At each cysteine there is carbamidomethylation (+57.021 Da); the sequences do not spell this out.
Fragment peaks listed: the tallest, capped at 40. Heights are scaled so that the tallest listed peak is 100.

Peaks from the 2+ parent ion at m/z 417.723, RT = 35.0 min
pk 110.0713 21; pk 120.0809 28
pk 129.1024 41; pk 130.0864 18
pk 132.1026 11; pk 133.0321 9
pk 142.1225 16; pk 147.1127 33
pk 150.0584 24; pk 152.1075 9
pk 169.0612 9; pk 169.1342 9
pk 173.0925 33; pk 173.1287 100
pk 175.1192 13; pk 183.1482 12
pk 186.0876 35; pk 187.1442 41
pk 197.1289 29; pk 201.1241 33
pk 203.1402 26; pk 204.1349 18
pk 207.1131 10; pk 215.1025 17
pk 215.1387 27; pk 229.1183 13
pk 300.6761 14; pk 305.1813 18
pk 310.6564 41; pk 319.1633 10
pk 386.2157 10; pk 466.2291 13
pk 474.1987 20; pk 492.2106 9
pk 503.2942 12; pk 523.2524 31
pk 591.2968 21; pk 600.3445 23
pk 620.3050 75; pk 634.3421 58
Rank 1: LTPGFGDK [secure, 99%]
Mods: none; Elemental formula: C38H59N9O12; Theoretical neutral mass: 833.4283 Da; Taxon: Danio rerio; Cleavage: one end was not made by the enzyme; Stretches of unproven order: L1-T2, G6-D7
Fragment matches:
immonium F 120.0809
y1-H2O 129.1024
y1-NH3 130.0864
y1 147.1127
a2 187.1442
b2-H2O 197.1289
b2 215.1387
y6^2 310.6564
y3 319.1633
y4 466.2291
internal-PGFGD 474.1987
y5 523.2524
y6 620.3050

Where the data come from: Biological source: Danio rerio. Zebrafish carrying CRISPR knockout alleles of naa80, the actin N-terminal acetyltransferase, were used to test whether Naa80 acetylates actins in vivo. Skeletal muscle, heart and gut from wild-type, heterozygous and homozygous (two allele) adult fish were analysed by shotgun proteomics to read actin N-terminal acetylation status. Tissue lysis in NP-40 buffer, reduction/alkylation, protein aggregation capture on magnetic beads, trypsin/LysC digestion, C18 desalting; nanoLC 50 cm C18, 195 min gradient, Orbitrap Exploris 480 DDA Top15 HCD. Experimental condition: material: gut; genotype: wild type. Digestion was done with trypsin. Which instrument and fragmentation? Orbitrap Exploris 480 and HCD.